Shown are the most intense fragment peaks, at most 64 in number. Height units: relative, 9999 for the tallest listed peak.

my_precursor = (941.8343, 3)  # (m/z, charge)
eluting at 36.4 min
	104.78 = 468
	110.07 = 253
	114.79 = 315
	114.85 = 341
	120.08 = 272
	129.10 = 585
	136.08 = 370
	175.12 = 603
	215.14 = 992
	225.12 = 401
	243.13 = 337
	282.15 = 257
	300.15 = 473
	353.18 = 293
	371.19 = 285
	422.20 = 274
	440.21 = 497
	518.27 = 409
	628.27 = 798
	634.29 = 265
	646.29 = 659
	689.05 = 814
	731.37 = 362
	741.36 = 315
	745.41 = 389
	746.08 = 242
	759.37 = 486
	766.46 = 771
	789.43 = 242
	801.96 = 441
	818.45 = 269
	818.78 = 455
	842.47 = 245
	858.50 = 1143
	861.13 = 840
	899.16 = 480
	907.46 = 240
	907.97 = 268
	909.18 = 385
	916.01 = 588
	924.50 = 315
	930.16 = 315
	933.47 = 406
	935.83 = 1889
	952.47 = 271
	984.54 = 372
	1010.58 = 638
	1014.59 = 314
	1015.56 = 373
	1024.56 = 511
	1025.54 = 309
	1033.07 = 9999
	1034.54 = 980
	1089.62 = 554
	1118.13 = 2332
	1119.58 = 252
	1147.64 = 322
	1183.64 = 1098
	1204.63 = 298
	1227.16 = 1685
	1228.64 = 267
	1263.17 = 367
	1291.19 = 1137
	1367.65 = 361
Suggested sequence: ELGASMGIPHDILWRHPFPGPGLAVR
Confidence in the match: 99%
Elemental formula: C130H199N37O32S; Cleavages seen: 16 of 25; Protein match: GMP synthase (glutamine-hydrolyzing) (Amuc_0738, B2UQ39); Protein positions: 368-393; Residues the ladder does not order: E1-L2, W14-R15, P17-F18, P19-V25
Annotation: 1033.07 (y18++) | 1118.13 (y20++) | 935.83 (prec-H2O+++) | 1227.16 (y22++) | 858.50 (y15++) | 1291.19 (y24++) | 1183.64 (y21++) | 215.14 (a2) | 861.13 (y24+++) | 628.27 (b7-H2O) | 766.46 (y8) | 646.29 (b7) | 1010.58 (y10) | 175.12 (y1) | 916.01 (y16++) | 1089.62 (y19++) | 1024.56 (y18-NH3++) | 440.21 (b5-H2O) | 759.37 (b8) | 300.15 (b3) | 801.96 (y14++) | 225.12 (b2-H2O) | 745.41 (y13++) | 984.54 (y17++) | 731.37 (a8) | 243.13 (b2) | 1147.64 (y11) | 741.36 (b8-H2O) | 353.18 (b4-H2O) | 371.19 (b4) | 120.08 (immonium F) | 282.15 (b3-H2O) | 110.07 (immonium H) | 907.46 (b16++)

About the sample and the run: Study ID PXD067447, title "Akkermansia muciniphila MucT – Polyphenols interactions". The sample was obtained from Akkermansia muciniphila ATCC BAA-835. Sample conditions: strain: MucT (ATCC BAA-835); material: cells; medium: basal medium; treatment: vehicle control; time: 12 h. Digested with trypsin. The fragmentation method was HCD, and the measurements were made on Orbitrap Exploris 480.